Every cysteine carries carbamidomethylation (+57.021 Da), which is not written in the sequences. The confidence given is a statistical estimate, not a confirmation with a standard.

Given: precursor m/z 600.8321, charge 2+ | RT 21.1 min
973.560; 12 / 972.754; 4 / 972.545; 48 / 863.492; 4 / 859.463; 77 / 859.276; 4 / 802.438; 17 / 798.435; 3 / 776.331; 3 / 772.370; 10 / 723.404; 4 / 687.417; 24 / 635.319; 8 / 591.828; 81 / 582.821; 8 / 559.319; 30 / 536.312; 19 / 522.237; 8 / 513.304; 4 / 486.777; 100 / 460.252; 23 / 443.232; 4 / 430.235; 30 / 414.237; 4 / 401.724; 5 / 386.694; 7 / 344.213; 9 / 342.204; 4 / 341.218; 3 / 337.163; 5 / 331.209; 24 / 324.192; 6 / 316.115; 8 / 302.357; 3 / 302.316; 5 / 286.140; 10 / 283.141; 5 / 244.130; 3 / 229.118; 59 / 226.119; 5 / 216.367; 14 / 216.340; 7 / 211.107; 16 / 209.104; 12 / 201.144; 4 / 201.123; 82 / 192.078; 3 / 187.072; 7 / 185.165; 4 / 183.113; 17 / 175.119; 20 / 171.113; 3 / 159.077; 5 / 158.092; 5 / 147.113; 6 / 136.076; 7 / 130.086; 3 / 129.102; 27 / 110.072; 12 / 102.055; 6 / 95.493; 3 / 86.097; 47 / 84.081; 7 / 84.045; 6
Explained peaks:
m/z 175.119: y1 +R
m/z 331.209: y3 +GV
m/z 460.252: y4 +E
m/z 559.319: y5 +V
m/z 687.417: y6 +K
m/z 344.213: y6^2
m/z 802.438: y7 +D
m/z 401.724: y7^2
m/z 859.463: y8 +G
m/z 430.235: y8^2
m/z 972.545: y9 +L
m/z 486.777: y9^2
m/z 536.312: y10^2 +V
m/z 229.118: b2 +EV
m/z 342.204: b3 +L
m/z 158.092: y1-NH3
m/z 211.107: b2-H2O
m/z 324.192: b3-H2O
m/z 723.404: b7-H2O
m/z 102.055: a1
m/z 201.123: a2
m/z 591.828: precursor-H2O^2
m/z 159.077: EG-CO internal
m/z 171.113: LG internal
m/z 187.072: EG internal
m/z 244.130: DK internal
m/z 286.140: LGD internal
m/z 414.237: LGDK internal
m/z 84.045: immonium E-H2O
m/z 84.081: immonium K-NH3
m/z 86.097: immonium L/I
Likeliest peptide: EVLGDKVEGVR
Confidence in the match: almost certain, 99%
Close rivals: none close
Formula: C51H89N15O18; Calculated mass: 1199.6510 Da; Explained intensity: 77%; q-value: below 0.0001; Protein match: Heat shock protein HSP 90-alpha (QR46_2446, A0A132NU17); Protein's organism: Giardia duodenalis; Observed mass: 1199.650 Da

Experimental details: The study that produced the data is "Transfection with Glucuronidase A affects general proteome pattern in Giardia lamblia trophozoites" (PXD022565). Derived from Giardia duodenalis assemblage B. Sample conditions: strain: WBC6; material: trophozoites; genotype: wild type (untransfected); medium: modified TYI-S-33. Digestion: trypsin. MS/MS on Q Exactive HF, fragmentation by HCD.